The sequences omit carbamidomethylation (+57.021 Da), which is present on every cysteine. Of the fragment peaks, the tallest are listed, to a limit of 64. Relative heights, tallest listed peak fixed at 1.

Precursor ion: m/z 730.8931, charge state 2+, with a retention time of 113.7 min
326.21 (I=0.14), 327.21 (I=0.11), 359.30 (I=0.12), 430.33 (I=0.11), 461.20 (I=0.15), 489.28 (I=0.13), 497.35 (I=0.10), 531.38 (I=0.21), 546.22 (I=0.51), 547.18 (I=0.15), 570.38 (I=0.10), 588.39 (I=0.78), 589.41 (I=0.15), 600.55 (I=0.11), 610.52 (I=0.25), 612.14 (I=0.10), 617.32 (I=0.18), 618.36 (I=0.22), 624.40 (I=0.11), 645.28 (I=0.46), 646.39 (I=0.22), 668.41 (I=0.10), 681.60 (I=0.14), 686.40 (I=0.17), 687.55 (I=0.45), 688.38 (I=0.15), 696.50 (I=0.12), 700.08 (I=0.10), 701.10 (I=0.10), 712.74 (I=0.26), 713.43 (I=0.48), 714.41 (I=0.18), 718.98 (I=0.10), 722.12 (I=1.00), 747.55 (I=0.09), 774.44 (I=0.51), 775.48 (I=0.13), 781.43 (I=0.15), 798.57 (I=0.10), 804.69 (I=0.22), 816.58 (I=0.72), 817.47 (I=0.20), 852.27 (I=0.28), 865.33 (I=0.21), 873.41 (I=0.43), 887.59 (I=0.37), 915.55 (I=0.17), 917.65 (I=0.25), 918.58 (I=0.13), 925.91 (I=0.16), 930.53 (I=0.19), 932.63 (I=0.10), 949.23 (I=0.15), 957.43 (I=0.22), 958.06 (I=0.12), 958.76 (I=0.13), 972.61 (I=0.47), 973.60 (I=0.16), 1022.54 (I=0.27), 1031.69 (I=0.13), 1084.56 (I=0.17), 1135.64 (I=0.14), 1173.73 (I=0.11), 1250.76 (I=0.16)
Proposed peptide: [+26.0157]-LADYGVEVGTAALR (0.90)
Calculated mass: 1459.7671 Da; Mass error: +3.1 ppm; Intensity explained: 59%; Backbone bonds with an ion: 11 of 13; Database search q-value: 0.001; Taxon: Bacillus subtilis; Measured neutral mass: 1459.772 Da; Residues whose order the peaks leave open: L1-A2, L13-R14
Fragment assignments: 326.21 b3, 359.30 y3, 430.33 y4, 461.20 a4, 489.28 b4, 531.38 y5, 546.22 b5, 547.18 b5 M+1, 570.38 y6-H2O, 588.39 y6, 589.41 y6 M+1, 645.28 b6, 646.39 b6 M+1, 687.55 y7, 688.38 y7 M+1, 722.12 p-H2O^2, 774.44 b7, 775.48 b7 M+1, 816.58 y8, 817.47 y8 M+1, 873.41 b8, 915.55 y9, 930.53 b9, 972.61 y10, 973.60 y10 M+1, 1031.69 b10, 1084.56 b11-H2O, 1135.64 y11, 1173.73 b12, 1250.76 y12

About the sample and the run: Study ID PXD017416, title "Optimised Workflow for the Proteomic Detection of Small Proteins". The sample comes from Bacillus subtilis subsp. subtilis str. 168. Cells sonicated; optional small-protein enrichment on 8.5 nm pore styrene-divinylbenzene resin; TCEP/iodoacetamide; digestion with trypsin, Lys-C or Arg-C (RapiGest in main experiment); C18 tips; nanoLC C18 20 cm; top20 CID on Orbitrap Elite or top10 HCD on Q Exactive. Experimental condition: strain: 168 trp+; material: cells; extract: trypsin digest; method: LTQ Orbitrap Elite, CID. The protease used was trypsin. The technique used to fragment the peptides was CID. Fragment masses are of low resolution, good to about 0.5 m/z.